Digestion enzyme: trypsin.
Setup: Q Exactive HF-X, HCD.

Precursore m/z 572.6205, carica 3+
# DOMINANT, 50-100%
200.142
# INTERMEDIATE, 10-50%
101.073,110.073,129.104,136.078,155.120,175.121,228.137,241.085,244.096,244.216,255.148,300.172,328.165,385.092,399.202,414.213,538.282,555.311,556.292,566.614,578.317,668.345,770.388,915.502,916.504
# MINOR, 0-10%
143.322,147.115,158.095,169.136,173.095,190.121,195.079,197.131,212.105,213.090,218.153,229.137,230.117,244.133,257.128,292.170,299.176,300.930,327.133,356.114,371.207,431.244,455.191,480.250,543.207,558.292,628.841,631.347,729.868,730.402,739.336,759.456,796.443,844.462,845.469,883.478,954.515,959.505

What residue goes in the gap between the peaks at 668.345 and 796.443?
The spacing comes out at 128.098. That corresponds to lysine (K), residue mass 128.095.

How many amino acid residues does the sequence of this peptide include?
Peptide length = 15 residues.

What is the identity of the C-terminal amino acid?
V (valine).

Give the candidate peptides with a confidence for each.
* QEDSTPVYKGEVQHV (99%)

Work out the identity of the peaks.
a1: 101.073
immonium H: 110.073
immonium Y: 136.078
a2: 230.117
b2-NH3: 241.085
y2: 255.148
b3-NH3: 356.114
y8(2+): 480.250
b5-H2O: 543.207
parent-H2O(3+): 566.614
y10(2+): 578.317
y11(2+): 628.841
y6: 668.345
y13(2+): 729.868
b7-H2O: 739.336
y7: 796.443
y8: 959.505

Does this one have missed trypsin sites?
Cleavage did not occur after K9; the total is 1.

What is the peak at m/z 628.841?
Peak at m/z 628.841, assigned y11(2+): the last 11 residues (TPVYKGEVQHV), charge 2+.